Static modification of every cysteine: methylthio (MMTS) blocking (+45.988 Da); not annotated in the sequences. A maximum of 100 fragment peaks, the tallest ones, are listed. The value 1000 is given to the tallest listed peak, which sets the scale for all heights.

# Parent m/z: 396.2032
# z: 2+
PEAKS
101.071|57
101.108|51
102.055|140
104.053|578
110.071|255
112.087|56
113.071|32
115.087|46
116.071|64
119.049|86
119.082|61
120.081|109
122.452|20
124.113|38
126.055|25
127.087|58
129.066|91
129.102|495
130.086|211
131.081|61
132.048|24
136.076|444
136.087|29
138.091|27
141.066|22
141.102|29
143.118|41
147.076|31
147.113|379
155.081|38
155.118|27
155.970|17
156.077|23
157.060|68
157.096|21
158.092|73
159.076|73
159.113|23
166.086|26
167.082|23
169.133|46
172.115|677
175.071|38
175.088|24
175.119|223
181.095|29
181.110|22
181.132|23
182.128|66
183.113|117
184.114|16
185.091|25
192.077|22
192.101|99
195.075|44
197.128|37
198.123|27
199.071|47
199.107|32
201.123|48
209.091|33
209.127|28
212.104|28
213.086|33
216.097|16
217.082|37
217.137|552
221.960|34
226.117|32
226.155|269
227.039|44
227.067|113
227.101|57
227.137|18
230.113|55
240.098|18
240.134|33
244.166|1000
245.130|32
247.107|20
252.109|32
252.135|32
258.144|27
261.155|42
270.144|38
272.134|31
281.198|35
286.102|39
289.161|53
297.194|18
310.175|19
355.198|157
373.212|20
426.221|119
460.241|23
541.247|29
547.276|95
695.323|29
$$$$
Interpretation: MLSSEPK
ID confidence: secure
Modifications: none; Chemical formula: C33H58N8O12S; Theoretical neutral mass: 790.3895 Da; Mass error: +3.0 ppm; Explained intensity: 45%; Neutral mass: 790.392 Da
Assigned peaks: immonium K = 101.108, immonium E = 102.055, immonium M = 104.053, y1-H2O = 129.102, y1-NH3 = 130.086, y1 = 147.113, a2 = 217.137, y2-H2O = 226.155, y2-NH3 = 227.137, y2 = 244.166, b2 = 245.130, y3-H2O = 355.198, y3 = 373.212, y4 = 460.241, y5 = 547.276

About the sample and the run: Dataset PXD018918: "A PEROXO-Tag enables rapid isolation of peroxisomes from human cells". The sample under study is from Homo sapiens. Sample details: strain: HEK293T; material: whole-cell lysate; extract: none (whole-cell digest); pool: Control-PEROXO and HA-PEROXO cells combined, high pH fractionated. Proteins were cut into peptides with trypsin. Mass spectrometer: Q Exactive HF-X.